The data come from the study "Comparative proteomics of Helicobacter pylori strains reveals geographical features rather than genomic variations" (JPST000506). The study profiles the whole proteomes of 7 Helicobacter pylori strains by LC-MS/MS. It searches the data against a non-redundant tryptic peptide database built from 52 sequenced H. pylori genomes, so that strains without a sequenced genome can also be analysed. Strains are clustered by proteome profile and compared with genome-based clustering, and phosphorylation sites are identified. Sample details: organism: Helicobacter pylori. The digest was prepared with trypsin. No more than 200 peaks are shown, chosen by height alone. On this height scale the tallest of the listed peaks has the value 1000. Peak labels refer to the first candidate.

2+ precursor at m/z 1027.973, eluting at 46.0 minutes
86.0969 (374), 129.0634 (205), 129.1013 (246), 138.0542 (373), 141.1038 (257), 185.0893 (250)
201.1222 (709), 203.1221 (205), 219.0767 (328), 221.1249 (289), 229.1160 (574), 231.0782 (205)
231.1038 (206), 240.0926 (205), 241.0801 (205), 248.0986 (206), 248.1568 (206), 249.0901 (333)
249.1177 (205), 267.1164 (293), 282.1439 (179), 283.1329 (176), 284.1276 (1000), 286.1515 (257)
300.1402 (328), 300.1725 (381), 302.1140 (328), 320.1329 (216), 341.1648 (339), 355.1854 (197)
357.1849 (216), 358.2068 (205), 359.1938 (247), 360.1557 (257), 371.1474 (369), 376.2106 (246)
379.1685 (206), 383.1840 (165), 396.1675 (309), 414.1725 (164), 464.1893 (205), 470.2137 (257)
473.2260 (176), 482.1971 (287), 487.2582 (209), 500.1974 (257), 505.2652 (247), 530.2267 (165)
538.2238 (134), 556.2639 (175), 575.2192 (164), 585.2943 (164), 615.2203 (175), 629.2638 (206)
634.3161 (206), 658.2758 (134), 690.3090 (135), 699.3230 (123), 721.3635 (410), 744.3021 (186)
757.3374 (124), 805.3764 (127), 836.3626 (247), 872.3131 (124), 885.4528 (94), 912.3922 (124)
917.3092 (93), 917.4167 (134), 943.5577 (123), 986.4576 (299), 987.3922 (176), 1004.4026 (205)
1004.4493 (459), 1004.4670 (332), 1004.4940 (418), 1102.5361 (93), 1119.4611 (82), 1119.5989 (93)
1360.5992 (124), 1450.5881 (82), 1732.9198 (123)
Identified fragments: 248.1568 -> y2+ | 376.2106 -> y3+ | 505.2652 -> y4+ | 634.3161 -> y5+ | 836.3626 -> y7+ | 1004.4493 -> y9+ | 1119.4611 -> y10+ | 1360.5992 -> y13+ | 229.1160 -> b2+ | 129.1013 -> y1-H2O+ | 358.2068 -> y3-H2O+ | 359.1938 -> y3-NH3+ | 487.2582 -> y4-H2O+ | 986.4576 -> y9-H2O+ | 282.1439 -> b3-H2O+ | 530.2267 -> b5-H2O+ | 201.1222 -> a2+ | 500.1974 -> PADSE internal | 86.0969 -> Imm-L/I
First choice: DIAM[+15.9949]TFAGIDPADSEEQTK
Confidence: 90%
Molecular formula: C86H135N21O35S
Theoretical neutral mass: 2053.9150 Da
Cleavages seen: 9 of 18
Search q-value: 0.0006
Protein match: Fumarate reductase flavoprotein subunit (frdA, Q9ZMP0)
Measured neutral mass: 2053.931 Da